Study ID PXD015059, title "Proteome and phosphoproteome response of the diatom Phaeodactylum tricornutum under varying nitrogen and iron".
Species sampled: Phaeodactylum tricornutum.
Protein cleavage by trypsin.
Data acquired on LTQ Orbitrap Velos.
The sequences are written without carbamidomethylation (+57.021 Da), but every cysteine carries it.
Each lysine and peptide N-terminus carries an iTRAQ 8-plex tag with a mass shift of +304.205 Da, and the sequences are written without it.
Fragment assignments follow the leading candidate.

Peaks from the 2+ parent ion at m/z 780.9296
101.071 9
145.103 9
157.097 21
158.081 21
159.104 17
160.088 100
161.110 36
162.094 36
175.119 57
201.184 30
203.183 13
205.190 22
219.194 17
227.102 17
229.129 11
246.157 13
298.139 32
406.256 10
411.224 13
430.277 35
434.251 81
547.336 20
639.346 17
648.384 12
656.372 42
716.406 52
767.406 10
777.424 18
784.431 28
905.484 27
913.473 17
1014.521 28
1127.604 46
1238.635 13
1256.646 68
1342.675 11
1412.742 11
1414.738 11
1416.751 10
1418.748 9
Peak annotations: 175.119 y1 +R, 246.157 y2 +A, 430.277 y4 +AI, 656.372 y6 +PE, 784.431 y7 +Q, 913.473 y8 +E, 1014.521 y9 +T, 1127.604 y10 +L, 434.251 b1 +E, 547.336 b2 +L, 648.384 b3 +T, 777.424 b4 +E, 905.484 b5 +Q, 229.129 y2-NH3, 639.346 y6-NH3, 767.406 y7-NH3, 406.256 a1, 227.102 int. PE, 298.139 int. PEA, 411.224 int. PEAI, 101.071 imm Q
First choice: ELTEQPEAIAR (99%)
Modifications: only the fixed ones | Molecular formula: C60[13C]7H113N18[15N]O23 | Monoisotopic mass: 1559.8462 Da | Share of listed intensity explained: 52% | Residues the ladder does not order: P6-E7, A8-I9